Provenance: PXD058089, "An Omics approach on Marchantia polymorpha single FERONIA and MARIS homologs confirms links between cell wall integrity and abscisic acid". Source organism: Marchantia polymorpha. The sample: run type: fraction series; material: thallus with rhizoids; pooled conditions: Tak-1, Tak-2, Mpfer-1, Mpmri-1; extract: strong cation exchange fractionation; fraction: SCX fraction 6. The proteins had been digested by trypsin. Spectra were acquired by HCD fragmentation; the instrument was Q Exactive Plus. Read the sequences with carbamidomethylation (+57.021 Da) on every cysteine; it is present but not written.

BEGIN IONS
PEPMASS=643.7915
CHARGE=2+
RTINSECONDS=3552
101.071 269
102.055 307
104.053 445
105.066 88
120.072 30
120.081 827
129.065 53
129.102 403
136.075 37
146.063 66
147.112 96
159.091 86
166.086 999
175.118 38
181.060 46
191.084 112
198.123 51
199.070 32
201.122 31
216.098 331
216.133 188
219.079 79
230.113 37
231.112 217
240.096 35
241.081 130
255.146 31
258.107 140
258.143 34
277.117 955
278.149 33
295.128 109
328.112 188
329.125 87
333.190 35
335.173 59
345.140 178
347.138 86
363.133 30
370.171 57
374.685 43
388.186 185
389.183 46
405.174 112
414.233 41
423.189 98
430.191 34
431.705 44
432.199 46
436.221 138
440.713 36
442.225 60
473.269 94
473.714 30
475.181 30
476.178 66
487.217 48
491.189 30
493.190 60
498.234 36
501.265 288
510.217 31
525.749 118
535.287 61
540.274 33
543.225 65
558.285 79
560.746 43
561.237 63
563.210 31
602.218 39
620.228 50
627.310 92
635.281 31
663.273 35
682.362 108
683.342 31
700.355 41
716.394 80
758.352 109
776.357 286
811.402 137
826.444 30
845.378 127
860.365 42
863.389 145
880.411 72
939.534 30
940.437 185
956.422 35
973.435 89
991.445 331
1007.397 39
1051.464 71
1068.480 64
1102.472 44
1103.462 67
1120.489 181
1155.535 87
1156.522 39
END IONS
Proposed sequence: SKGDIGSMSQEF selected as M+1 [high]
Intensity explained: 67%
Bonds covered: 7 of 11
Observed mass: 1285.568 Da (M+1 peak)
Annotation: 166.09 [y1] | 277.12 [y2-H2O] | 120.08 [Imm-F] | 104.05 [Imm-M] | 991.45 [b10] | 216.10 [internal SQ] | 102.06 [Imm-E] | 501.27 [b5] | 776.36 [b8] | 101.07 [Imm-Q] | 216.13 [b2] | 1120.49 [b11] | 345.14 [internal SQE] | 863.39 [b9] | 258.11 [internal QE] | 845.38 [b9-H2O] | 191.08 [internal SM-CO] | 405.17 [y3-H2O] | 295.13 [y2] | 758.35 [b8-H2O] | 423.19 [y3] | 473.27 [a5] | 627.31 [b7-H2O] | 973.44 [b10-H2O] | 329.13 [internal MSQ-H2O] | 347.14 [internal MSQ] | 219.08 [internal SM] | 558.29 [b6] | 1103.46 [b11-NH3] | 476.18 [internal MSQE] | 493.19 [y4-NH3] | 370.17 [b4-H2O] | 198.12 [b2-H2O] | 487.22 [b10-H2O^2] | 389.18 [internal IGSM] | 432.20 [b9^2] | 1102.47 [b11-H2O] | 560.75 [b11^2] | 414.23 [internal KGDI] | 230.11 [internal QE-CO] | 240.10 [internal QE-H2O] | 258.14 [internal IGS] | 540.27 [b6-H2O] | 510.22 [y4] | 255.15 [b3-H2O] | 363.13 [internal GSMS]